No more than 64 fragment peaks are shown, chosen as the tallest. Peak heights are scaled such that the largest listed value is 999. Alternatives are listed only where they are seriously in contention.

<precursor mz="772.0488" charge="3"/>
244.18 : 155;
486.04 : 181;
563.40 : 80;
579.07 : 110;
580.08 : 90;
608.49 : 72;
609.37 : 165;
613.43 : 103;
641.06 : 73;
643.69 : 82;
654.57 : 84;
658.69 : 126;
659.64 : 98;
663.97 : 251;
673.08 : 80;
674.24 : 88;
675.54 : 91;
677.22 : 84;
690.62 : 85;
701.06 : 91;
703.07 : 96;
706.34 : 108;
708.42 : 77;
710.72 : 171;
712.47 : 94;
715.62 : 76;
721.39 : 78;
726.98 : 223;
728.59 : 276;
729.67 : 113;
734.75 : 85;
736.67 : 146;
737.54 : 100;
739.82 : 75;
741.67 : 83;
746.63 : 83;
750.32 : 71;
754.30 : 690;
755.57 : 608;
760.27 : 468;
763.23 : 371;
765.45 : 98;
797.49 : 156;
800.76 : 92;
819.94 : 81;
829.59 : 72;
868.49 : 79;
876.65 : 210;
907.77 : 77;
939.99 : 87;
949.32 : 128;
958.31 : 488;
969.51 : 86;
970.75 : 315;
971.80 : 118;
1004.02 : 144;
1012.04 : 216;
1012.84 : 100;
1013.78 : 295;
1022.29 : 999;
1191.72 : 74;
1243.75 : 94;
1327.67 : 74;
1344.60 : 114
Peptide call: [Carbamidomethyl]-DVQYLNAHGTSTPVGDLNEVK
Match probability: 0.55
Alternative assignments: D[Carbamidomethyl]VQYLNAHGTSTPVGDLNEVK, probability 0.10
Observed mass: 2313.125 Da
Peak labels, assuming the first: 244.18 [a2+], 486.04 [y9++], 563.40 [b4+], 579.07 [b10++], 613.43 [b11-H2O++], 658.69 [y13++], 663.97 [b12-H2O++], 673.08 [b12++], 712.47 [b13-H2O++], 721.39 [b13++], 763.23 [y15++], 819.94 [y16++], 876.65 [y17++], 958.31 [y18++], 970.75 [b18++ or y9+], 1022.29 [y19++], 1243.75 [b11+], 1327.67 [b12-NH3+], 1344.60 [b12+]

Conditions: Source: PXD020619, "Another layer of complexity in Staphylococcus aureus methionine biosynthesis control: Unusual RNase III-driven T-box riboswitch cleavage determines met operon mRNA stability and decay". The biological source of the sample is Staphylococcus aureus subsp. aureus str. Newman. The proteins had been digested by trypsin. Fragmentation = CID. Fragments were measured at unit resolution, so match them within 0.5 m/z.